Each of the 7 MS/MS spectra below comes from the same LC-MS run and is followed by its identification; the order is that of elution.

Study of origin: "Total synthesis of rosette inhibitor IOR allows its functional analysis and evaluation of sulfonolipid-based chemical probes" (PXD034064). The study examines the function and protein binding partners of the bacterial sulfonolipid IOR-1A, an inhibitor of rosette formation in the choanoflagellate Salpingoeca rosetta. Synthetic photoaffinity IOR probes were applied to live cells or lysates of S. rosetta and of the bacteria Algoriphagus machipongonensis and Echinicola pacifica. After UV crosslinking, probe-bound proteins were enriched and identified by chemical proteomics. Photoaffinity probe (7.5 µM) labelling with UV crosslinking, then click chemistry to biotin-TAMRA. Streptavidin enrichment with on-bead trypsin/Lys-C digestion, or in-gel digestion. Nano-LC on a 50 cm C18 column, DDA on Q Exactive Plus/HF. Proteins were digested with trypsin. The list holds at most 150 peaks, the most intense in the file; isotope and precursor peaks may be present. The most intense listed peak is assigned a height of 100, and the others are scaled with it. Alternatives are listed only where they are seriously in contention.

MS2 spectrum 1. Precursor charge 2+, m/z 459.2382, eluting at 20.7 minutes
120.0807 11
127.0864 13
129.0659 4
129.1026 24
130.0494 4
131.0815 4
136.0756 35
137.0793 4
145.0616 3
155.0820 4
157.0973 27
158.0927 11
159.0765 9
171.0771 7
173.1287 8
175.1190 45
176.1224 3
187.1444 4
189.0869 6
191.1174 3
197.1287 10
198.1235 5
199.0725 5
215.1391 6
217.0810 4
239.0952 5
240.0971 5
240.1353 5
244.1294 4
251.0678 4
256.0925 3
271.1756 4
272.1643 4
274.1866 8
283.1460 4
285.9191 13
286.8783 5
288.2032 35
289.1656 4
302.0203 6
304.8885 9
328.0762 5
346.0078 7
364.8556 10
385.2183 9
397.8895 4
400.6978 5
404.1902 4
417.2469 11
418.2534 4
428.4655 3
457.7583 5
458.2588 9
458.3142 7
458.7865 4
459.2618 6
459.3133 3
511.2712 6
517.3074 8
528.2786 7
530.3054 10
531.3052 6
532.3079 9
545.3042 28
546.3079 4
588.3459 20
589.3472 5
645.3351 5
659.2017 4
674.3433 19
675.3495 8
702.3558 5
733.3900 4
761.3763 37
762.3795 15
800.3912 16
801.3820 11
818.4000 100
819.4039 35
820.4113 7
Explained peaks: 175.1190 [y_1] | 288.2032 [y_2] | 417.2469 [y_3] | 545.3042 [y_4] | 674.3433 [y_5] | 761.3763 [y_6] | 818.4000 [y_7] | 157.0973 [b_2] | 244.1294 [b_3] | 158.0927 [y_1-NH3] | 271.1756 [y_2-NH3] | 528.2786 [y_4-NH3] | 800.3912 [y_7-H2O] | 400.6978 [y_7-H2O 2+] | 129.1026 [a_2] | 145.0616 [GS internal] | 189.0869 [SE-CO internal] | 199.0725 [SE-H2O internal] | 217.0810 [SE internal] | 176.1224 [y_1 isotope] | 418.2534 [y_3 isotope] | 546.3079 [y_4 isotope] | 675.3495 [y_5 isotope] | 762.3795 [y_6 isotope] | 819.4039 [y_7 isotope] | 820.4113 [y_7 2nd isotope]
Sequence: VGSEQELR
Estimated probability: 0.99
Calculated monoisotopic mass: 916.4614 Da | Error: +0.5 ppm | Explained intensity: 56% | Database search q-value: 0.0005 | Protein's organism: Salpingoeca rosetta | Precursor neutral mass: 916.462 Da | Residues the ladder does not order: none

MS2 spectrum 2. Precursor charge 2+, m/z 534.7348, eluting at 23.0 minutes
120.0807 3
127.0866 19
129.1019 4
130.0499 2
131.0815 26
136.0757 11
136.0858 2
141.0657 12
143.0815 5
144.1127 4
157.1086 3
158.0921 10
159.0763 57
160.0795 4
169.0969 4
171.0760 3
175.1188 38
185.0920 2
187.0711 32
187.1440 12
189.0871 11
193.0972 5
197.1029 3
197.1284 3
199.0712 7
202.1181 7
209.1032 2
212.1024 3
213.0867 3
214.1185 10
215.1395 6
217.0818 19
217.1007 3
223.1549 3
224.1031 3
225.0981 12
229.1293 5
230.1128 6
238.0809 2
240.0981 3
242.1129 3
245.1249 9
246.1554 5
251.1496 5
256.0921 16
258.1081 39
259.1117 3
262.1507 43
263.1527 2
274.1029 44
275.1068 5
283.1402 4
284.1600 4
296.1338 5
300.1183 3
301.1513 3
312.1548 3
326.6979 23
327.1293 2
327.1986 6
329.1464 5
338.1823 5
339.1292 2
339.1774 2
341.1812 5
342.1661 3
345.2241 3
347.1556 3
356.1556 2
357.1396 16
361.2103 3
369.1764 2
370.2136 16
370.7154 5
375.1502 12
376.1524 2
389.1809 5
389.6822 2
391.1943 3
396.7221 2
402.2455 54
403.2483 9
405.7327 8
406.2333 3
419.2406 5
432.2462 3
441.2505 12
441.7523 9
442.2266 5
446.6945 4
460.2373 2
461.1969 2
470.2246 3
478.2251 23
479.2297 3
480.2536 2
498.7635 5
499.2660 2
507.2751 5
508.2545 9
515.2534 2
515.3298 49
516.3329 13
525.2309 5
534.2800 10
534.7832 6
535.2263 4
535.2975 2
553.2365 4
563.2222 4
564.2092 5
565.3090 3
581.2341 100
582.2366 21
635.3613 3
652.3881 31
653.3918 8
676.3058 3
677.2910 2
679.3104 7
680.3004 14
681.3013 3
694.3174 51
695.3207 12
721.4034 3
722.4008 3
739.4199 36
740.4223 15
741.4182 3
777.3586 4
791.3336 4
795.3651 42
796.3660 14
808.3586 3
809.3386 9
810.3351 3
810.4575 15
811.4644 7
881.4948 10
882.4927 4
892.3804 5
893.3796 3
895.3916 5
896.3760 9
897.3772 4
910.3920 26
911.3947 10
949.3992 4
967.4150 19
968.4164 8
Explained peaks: 175.1188 [y_1] | 262.1507 [y_2] | 391.1943 [y_3] | 478.2251 [y_4] | 581.2341 [y_5] | 694.3174 [y_6] | 795.3651 [y_7] | 910.3920 [y_8] | 967.4150 [y_9] | 159.0763 [b_2] | 274.1029 [b_3] | 375.1502 [b_4] | 157.1086 [y_1-H2O] | 158.0921 [y_1-NH3] | 245.1249 [y_2-NH3] | 461.1969 [y_4-NH3] | 563.2222 [y_5-H2O] | 564.2092 [y_5-NH3] | 676.3058 [y_6-H2O] | 677.2910 [y_6-NH3] | 777.3586 [y_7-H2O] | 389.1809 [y_7-H2O 2+] | 892.3804 [y_8-H2O] | 446.6945 [y_8-H2O 2+] | 949.3992 [y_9-H2O] | 141.0657 [b_2-H2O] | 256.0921 [b_3-H2O] | 357.1396 [b_4-H2O] | 470.2246 [b_5-H2O] | 131.0815 [a_2] | 347.1556 [a_4] | 187.1440 [TL-CO internal] | 189.0871 [DT-CO internal] | 197.1284 [TL-H2O internal] | 199.0712 [DT-H2O internal] | 215.1395 [TL internal] | 217.0818 [DT internal] | 217.1007 [LC internal] | 160.0795 [b_2 isotope] | 263.1527 [y_2 isotope] | 275.1068 [b_3 isotope] | 376.1524 [b_4 isotope] | 389.6822 [y_7-H2O 2+ isotope] | 479.2297 [y_4 isotope] | 582.2366 [y_5 isotope] | 695.3207 [y_6 isotope] | 796.3660 [y_7 isotope] | 893.3796 [y_8-H2O isotope] | 911.3947 [y_8 isotope] | 968.4164 [y_9 isotope]
Sequence: TGDTLCSESR
Estimated probability: 0.90
Protein's organism: Echinicola pacifica | Precursor neutral mass: 1067.455 Da
Probable second peptide in the scan: ADAASHLGVAR (2+, m/z 534.28): 187.0711 [b_2] | 246.1554 [y_2] | 258.1081 [b_3] | 329.1464 [b_4] | 345.2241 [y_3] | 402.2455 [y_4] | 515.3298 [y_5] | 553.2365 [b_6] | 652.3881 [y_6] | 739.4199 [y_7] | 810.4575 [y_8] | 881.4948 [y_9]

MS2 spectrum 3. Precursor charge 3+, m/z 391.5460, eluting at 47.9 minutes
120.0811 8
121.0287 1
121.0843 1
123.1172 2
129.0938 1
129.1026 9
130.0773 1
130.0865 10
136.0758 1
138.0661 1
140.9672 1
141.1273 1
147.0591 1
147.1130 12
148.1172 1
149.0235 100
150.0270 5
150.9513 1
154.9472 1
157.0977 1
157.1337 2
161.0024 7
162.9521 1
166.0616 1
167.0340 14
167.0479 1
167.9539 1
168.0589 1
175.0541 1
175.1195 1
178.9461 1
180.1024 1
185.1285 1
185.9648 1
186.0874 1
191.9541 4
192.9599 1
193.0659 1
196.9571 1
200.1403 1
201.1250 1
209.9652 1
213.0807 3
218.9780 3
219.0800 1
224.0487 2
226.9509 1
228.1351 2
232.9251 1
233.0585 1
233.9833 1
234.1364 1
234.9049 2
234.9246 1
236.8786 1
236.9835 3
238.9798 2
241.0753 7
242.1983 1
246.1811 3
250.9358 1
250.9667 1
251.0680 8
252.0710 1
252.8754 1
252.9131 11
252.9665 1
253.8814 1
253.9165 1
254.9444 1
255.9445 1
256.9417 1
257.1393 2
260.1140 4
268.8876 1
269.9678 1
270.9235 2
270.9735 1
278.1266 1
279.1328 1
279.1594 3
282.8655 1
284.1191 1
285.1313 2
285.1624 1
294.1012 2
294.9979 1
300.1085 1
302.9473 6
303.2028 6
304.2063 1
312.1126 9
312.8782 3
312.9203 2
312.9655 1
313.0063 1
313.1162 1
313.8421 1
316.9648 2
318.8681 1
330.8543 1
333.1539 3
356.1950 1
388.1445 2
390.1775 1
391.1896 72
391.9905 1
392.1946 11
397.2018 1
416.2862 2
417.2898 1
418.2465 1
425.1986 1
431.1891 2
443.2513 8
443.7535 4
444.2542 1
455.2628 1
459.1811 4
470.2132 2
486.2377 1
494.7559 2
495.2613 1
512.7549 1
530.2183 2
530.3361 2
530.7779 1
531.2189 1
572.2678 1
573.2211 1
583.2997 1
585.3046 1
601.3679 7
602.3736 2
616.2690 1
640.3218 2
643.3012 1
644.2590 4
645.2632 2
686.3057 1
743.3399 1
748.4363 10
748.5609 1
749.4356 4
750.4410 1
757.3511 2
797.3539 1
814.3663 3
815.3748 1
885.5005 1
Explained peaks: 147.1130 [y_1] | 246.1811 [y_2] | 303.2028 [y_3] | 416.2862 [y_4] | 530.3361 [y_5] | 601.3679 [y_6] | 748.4363 [y_7] | 885.5005 [y_8] | 443.2513 [y_8 2+] | 494.7559 [y_9 2+] | 185.1285 [b_2] | 425.1986 [b_4] | 572.2678 [b_5] | 643.3012 [b_6] | 757.3511 [b_7] | 129.1026 [y_1-H2O] | 130.0865 [y_1-NH3] | 486.2377 [y_9-NH3 2+] | 157.1337 [a_2] | 397.2018 [a_4] | 312.1126 [ACH internal] | 333.1539 [FAN internal] | 356.1950 [ANIG internal] | 388.1445 [CHF internal] | 459.1811 [ACHF internal] | 470.2132 [HFAN internal] | 120.0811 [immonium F] | 121.0843 [immonium F isotope] | 148.1172 [y_1 isotope] | 304.2063 [y_3 isotope] | 417.2898 [y_4 isotope] | 443.7535 [y_8 2+ isotope] | 444.2542 [y_8 2+ 2nd isotope] | 495.2613 [y_9 2+ isotope] | 602.3736 [y_6 isotope] | 749.4356 [y_7 isotope] | 750.4410 [y_7 2nd isotope]
Sequence: IACHFANIGVK
Estimated probability: 0.90
Protein's organism: Echinicola pacifica | Precursor neutral mass: 1171.616 Da

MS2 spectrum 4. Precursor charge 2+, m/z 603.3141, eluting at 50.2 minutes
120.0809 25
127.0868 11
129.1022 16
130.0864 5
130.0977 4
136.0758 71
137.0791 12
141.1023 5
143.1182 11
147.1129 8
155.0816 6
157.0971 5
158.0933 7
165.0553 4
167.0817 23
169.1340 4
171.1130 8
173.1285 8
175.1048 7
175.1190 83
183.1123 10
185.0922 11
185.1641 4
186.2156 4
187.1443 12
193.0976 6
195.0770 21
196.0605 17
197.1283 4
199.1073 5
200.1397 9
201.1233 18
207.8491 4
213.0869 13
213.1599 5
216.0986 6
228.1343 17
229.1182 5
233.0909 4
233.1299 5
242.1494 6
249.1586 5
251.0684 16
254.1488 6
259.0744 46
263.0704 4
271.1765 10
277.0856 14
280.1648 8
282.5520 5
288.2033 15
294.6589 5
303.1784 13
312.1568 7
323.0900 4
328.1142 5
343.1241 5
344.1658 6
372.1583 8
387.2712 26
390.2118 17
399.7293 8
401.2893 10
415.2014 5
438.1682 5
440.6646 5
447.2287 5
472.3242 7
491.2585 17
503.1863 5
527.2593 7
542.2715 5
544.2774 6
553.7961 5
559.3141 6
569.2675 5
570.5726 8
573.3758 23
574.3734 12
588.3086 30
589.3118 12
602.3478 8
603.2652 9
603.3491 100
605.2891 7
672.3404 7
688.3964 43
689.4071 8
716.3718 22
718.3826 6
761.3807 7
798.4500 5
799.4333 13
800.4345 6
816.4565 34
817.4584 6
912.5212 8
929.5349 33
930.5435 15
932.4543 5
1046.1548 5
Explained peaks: 175.1190 [y_1] | 288.2033 [y_2] | 401.2893 [y_3] | 472.3242 [y_4] | 573.3758 [y_5] | 688.3964 [y_6] | 816.4565 [y_7] | 929.5349 [y_8] | 277.0856 [b_2] | 158.0933 [y_1-NH3] | 271.1765 [y_2-NH3] | 798.4500 [y_7-H2O] | 799.4333 [y_7-NH3] | 399.7293 [y_7-H2O 2+] | 912.5212 [y_8-NH3] | 213.0869 [b_2-CH4SO] | 259.0744 [b_2-H2O] | 372.1583 [b_3-H2O] | 800.4345 [y_7-NH3 isotope] | 817.4584 [y_7 isotope] | 930.5435 [y_8 isotope]
Sequence: EM[+15.9949]LQDTALIR
Estimated probability: 0.99
Calculated monoisotopic mass: 1204.6122 Da | Error: +1.2 ppm | Explained intensity: 32% | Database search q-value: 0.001 | Protein's organism: Salpingoeca rosetta | Precursor neutral mass: 1204.614 Da | Residues the ladder does not order: E1-M2

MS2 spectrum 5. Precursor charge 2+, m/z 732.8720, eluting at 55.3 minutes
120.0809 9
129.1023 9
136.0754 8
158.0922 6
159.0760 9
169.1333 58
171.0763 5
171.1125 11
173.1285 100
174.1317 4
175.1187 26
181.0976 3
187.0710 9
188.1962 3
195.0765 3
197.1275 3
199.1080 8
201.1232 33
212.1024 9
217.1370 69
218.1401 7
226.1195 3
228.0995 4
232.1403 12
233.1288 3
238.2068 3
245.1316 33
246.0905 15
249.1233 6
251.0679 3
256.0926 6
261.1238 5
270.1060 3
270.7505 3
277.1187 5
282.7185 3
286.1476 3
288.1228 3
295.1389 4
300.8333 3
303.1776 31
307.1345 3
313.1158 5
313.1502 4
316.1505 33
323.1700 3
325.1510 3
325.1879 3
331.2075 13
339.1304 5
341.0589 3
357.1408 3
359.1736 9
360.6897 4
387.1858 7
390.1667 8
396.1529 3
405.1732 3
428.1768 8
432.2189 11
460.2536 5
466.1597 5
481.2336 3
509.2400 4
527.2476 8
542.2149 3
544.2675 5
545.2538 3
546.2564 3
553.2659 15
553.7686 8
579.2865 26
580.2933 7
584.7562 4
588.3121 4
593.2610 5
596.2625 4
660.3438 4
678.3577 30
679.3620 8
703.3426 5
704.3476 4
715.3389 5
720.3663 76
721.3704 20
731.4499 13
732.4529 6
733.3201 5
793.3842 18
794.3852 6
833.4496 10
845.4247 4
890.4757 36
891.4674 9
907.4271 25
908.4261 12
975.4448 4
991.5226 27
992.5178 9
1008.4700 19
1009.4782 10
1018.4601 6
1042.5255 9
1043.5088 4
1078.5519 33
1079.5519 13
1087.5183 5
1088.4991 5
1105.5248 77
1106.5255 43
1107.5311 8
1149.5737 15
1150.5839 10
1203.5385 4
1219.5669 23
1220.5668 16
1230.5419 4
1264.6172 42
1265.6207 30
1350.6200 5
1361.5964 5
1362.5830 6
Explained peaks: 175.1187 [y_1] | 232.1403 [y_2] | 331.2075 [y_3] | 460.2536 [y_4] | 720.3663 [y_6] | 833.4496 [y_7] | 890.4757 [y_8] | 991.5226 [y_9] | 1078.5519 [y_10] | 1264.6172 [y_12] | 201.1232 [b_2] | 316.1505 [b_3] | 387.1858 [b_4] | 158.0922 [y_1-NH3] | 703.3426 [y_6-NH3] | 173.1285 [a_2] | 390.1667 [PYE internal] | 546.2564 [PYEVG internal] | 136.0754 [immonium Y] | 174.1317 [a_2 isotope] | 704.3476 [y_6-NH3 isotope] | 721.3704 [y_6 isotope] | 992.5178 [y_9 isotope] | 1079.5519 [y_10 isotope] | 1265.6207 [y_12 isotope]
Sequence: TVDASTGLPYEVGR
Estimated probability: 0.99
Calculated monoisotopic mass: 1463.7256 Da | Error: +2.6 ppm | Explained intensity: 37% | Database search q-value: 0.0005 | Protein's organism: Echinicola pacifica | Precursor neutral mass: 1463.729 Da | Residues the ladder does not order: T1-V2, P9-Y10

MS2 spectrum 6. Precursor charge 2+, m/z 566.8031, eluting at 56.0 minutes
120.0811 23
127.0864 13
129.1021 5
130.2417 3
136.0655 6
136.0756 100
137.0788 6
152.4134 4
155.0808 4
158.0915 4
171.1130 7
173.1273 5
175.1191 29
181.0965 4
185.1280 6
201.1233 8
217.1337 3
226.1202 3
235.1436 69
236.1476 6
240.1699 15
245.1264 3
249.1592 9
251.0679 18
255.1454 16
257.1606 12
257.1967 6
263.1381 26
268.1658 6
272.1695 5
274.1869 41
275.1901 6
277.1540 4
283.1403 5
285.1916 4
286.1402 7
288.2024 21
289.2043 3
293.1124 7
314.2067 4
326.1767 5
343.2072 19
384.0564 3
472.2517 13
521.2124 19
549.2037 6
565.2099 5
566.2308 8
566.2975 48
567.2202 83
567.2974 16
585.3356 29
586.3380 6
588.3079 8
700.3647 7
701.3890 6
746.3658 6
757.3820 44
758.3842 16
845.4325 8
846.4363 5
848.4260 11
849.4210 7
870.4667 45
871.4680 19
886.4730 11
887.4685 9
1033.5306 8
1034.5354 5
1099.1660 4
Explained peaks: 175.1191 [y_1] | 272.1695 [y_2] | 343.2072 [y_3] | 472.2517 [y_4] | 585.3356 [y_5] | 700.3647 [y_6] | 757.3820 [y_7] | 870.4667 [y_8] | 1033.5306 [y_9] | 263.1381 [b_2] | 158.0915 [y_1-NH3] | 255.1454 [y_2-NH3] | 245.1264 [b_2-H2O] | 235.1436 [a_2] | 171.1130 [LG internal] | 249.1592 [YL-CO internal] | 277.1540 [YL internal] | 286.1402 [LGD internal] | 136.0756 [immonium Y] | 137.0788 [immonium Y isotope] | 236.1476 [a_2 isotope] | 586.3380 [y_5 isotope] | 758.3842 [y_7 isotope] | 871.4680 [y_8 isotope] | 1034.5354 [y_9 isotope]
Sequence: VYLGDIEAPR
Estimated probability: 0.99
Calculated monoisotopic mass: 1131.5924 Da | Error: -0.7 ppm | Explained intensity: 50% | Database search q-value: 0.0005 | Protein's organism: Salpingoeca rosetta | Precursor neutral mass: 1131.592 Da | Residues the ladder does not order: none

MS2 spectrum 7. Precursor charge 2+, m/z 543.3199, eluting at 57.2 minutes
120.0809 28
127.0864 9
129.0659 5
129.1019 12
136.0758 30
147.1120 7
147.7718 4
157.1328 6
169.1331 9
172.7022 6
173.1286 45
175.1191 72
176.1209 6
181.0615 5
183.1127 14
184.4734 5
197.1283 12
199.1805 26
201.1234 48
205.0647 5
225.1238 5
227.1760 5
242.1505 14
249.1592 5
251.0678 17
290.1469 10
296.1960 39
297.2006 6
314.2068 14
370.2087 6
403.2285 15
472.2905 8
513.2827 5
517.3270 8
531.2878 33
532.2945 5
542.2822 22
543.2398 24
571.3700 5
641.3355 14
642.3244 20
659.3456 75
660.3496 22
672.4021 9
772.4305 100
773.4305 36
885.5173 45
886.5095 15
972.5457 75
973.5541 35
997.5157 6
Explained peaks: 175.1191 [y_1] | 290.1469 [y_2] | 403.2285 [y_3] | 531.2878 [y_4] | 659.3456 [y_5] | 772.4305 [y_6] | 885.5173 [y_7] | 972.5457 [y_8] | 201.1234 [b_2] | 314.2068 [b_3] | 513.2827 [y_4-H2O] | 641.3355 [y_5-H2O] | 642.3244 [y_5-NH3] | 183.1127 [b_2-H2O] | 296.1960 [b_3-H2O] | 173.1286 [a_2] | 199.1805 [II-CO internal] | 227.1760 [II internal] | 242.1505 [IQ internal] | 370.2087 [IQQ internal] | 176.1209 [y_1 isotope] | 297.2006 [b_3-H2O isotope] | 532.2945 [y_4 isotope] | 660.3496 [y_5 isotope] | 773.4305 [y_6 isotope] | 973.5541 [y_8 isotope]
Sequence: ISIIQQIDR
Estimated probability: 0.99
Calculated monoisotopic mass: 1084.6241 Da | Error: +1.1 ppm | Explained intensity: 75% | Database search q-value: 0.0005 | Protein's organism: Echinicola pacifica | Precursor neutral mass: 1084.625 Da | Residues the ladder does not order: none